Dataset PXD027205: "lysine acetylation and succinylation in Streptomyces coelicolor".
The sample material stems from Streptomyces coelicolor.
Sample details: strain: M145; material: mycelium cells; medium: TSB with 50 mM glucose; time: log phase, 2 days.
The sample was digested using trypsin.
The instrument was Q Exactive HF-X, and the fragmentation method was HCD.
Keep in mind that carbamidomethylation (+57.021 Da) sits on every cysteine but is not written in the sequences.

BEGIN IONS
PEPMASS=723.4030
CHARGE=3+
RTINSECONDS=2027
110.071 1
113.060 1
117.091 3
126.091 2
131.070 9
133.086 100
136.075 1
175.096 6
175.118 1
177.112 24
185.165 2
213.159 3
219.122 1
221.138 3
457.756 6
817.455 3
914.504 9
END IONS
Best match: IVITGDVTQVDLPGGTK(+42.01)SGLR (prob. 0.60)
Measured neutral mass: 2167.187 Da
What each peak is: 126.091 Imm-K(ac)-NH3; 175.118 y1; 185.165 a2; 213.159 b2; 457.756 y9++; 817.455 y8; 914.504 y9